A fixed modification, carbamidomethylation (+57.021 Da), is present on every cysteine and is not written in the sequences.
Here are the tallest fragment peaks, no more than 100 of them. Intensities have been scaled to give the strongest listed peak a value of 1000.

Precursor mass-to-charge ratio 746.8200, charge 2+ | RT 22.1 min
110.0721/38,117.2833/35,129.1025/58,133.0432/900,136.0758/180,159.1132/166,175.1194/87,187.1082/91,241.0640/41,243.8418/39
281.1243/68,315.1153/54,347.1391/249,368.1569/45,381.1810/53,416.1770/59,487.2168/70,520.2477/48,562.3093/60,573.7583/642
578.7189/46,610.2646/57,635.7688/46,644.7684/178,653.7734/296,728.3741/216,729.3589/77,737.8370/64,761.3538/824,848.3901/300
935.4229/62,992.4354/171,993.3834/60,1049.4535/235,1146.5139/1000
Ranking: {"SVCPGGSSPGSSSGGGR": "fairly high"}
PTMs: only the fixed ones; Theoretical neutral mass: 1491.6372 Da; Error: -7.9 ppm; Intensity explained: 81%; Protein: Ankyrin repeat domain-containing protein SOWAHC (SOWAHC, Q53LP3); Protein's organism: Homo sapiens; Observed mass: 1491.625 Da
Peak assignments: 133.04 (imm(C(cam))); 159.11 (a2+); 175.12 (y1+); 187.11 (b2+); 347.14 (b3+); 381.18 (y9++); 416.18 (y10-NH3++); 520.25 (y6+); 573.76 (y14++); 644.77 (y15-H2O++); 653.77 (y15++); 761.35 (y9+); 848.39 (y10+); 935.42 (y11+); 992.44 (y12+); 1049.45 (y13+); 1146.51 (y14+)

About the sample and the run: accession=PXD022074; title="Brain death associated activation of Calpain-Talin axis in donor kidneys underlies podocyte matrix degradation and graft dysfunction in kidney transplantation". The sample originates from Homo sapiens. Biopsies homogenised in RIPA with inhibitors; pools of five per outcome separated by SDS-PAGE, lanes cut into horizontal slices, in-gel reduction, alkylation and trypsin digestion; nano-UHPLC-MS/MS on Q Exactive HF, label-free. Experimental condition: run type: fraction series; material: kidney cortex biopsy, pooled; fraction: gel slice 11. Proteins were proteolysed with trypsin. For these measurements the instrument was Q Exactive HF.